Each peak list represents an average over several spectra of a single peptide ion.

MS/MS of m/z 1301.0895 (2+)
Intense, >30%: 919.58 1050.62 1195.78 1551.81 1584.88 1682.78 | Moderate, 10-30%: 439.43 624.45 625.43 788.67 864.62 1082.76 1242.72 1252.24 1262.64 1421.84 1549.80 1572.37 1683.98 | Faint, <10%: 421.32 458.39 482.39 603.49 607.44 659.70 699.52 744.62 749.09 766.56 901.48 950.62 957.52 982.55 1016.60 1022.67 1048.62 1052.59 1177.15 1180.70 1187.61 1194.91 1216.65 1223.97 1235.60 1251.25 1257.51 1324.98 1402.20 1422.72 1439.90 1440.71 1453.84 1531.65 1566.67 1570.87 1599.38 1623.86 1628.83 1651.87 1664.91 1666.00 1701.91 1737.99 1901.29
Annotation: 603.49: b5-H3PO4, 766.56: b6-H3PO4, 864.62: b6, 901.48: y8-H2O, 919.58: y8, 1050.62: y9, 1052.59: b8, 1180.70: b9, 1195.78: b10-H3PO4, 1235.60: b20++, 1252.24: prec-H3PO4++, 1421.84: y12, 1422.72: b11, 1453.84: b12-H3PO4, 1549.80: y13, 1551.81: b12, 1584.88: b13-H3PO4, 1682.78: b13, 1683.98: b13 iso1, 1737.99: y15
Leading candidate: KIES(+79.97)YYSTQIEEMPLEVADYL
Match probability: 70%
Could also be: KIESYYS(+79.97)TQIEEMPLEVADYL 15%

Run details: This one is from Plasmodium falciparum. Peptides were fragmented with CID. Fragment m/z values are accurate only to about 0.5.